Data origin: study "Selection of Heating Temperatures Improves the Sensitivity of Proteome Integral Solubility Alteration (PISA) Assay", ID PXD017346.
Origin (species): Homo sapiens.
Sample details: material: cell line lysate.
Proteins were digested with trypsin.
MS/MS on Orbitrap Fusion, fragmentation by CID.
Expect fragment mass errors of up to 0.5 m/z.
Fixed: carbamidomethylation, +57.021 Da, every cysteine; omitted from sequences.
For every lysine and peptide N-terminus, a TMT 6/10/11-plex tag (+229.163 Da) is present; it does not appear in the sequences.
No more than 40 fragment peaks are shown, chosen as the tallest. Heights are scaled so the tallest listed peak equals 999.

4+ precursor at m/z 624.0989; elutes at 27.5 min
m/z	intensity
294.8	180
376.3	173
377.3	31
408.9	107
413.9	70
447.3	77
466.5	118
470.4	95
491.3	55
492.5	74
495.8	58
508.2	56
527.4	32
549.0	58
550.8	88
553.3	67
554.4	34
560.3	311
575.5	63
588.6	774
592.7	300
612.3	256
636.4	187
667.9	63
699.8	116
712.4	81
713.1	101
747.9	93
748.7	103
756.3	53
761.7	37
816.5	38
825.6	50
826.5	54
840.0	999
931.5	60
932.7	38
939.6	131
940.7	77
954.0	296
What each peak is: b14²⁺ at 840.0; y3 at 588.6; b14³⁺ at 560.3; y9²⁺ or b15³⁺ at 592.7; b16³⁺ at 636.4; y3²⁺ at 294.8; y1 at 376.3; y11²⁺ at 699.8; y5²⁺ at 408.9; b8²⁺ at 549.0; y2 at 491.3; y5 at 816.5; b12²⁺ at 761.7; y1 iso1 at 377.3
Putative peptide: SVVLMSHLGRPDGVPMPDK (0.80); or AVVLM(+15.99)SHLGRPDGVPMPDK (0.10)
The fragments do not clearly separate these candidates.